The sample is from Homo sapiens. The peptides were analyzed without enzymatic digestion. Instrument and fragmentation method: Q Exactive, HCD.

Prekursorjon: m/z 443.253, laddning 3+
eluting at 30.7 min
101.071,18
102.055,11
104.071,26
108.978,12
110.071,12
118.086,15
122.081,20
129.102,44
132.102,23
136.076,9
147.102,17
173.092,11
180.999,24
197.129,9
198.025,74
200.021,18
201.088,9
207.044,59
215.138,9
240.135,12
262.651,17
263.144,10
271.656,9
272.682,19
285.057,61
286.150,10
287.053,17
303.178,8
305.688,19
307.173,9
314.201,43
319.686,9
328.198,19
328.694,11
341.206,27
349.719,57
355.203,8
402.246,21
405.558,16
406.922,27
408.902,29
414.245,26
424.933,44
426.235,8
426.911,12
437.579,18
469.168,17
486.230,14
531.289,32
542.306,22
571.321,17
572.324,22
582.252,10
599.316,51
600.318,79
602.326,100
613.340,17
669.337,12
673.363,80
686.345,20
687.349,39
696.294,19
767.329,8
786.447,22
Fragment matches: 101.071 is Imm-Q, 102.055 is Imm-E, 132.102 is y(1), 262.651 is b(4)-H2O^2, 263.144 is b(4)-NH3^2, 271.656 is b(4)^2, 286.150 is b(2), 319.686 is b(5)-NH3^2, 328.198 is b(5)^2, 355.203 is b(6)-NH3^2, 402.246 is y(3), 414.245 is b(3), 437.579 is parent-NH3^3, 531.289 is y(4), 542.306 is b(4), 602.326 is y(5), 673.363 is y(6), 786.447 is y(7)
Suggested sequence: REKQLAAENRL (99%)
Modified residues: none
Chemical formula: C55H98N20O18
Theoretical neutral mass: 1326.7368 Da
Share of listed intensity explained: 29%
Bonds covered: 8 of 10
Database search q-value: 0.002
Precursor neutral mass: 1326.737 Da
Order not shown by the fragments: R1-E2, N9-R10